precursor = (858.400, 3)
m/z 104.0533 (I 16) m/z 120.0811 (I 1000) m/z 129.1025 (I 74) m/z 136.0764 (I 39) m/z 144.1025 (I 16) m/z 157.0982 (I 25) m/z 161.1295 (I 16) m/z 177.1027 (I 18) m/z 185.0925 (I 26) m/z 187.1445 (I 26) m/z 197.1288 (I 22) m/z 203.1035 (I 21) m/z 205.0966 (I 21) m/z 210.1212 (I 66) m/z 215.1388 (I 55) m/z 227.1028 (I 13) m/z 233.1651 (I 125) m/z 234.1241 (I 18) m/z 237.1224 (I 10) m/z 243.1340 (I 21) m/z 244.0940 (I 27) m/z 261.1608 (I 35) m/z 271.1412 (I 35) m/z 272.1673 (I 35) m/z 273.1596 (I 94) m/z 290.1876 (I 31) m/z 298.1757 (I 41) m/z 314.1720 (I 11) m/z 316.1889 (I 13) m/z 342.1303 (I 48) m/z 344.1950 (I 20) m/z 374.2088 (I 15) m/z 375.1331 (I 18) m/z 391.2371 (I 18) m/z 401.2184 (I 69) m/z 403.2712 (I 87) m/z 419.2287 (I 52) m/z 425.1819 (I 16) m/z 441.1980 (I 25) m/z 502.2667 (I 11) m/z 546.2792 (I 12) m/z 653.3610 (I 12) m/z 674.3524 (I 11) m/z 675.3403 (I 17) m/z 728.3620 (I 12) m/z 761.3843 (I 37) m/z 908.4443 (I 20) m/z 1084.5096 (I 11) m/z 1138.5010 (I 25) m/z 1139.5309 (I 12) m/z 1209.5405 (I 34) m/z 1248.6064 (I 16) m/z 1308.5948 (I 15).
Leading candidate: not identified

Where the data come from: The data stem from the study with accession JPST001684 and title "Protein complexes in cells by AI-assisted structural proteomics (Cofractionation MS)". Material from Bacillus subtilis subsp. subtilis str. 168 was analysed. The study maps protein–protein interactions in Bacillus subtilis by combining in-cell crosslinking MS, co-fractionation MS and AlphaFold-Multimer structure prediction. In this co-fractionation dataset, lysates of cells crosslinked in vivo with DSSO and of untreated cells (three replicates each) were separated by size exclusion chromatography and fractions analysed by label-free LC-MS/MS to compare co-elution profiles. Conditions of this sample: strain: 168. Cleavage enzyme: trypsin. Acquisition was done on Q Exactive.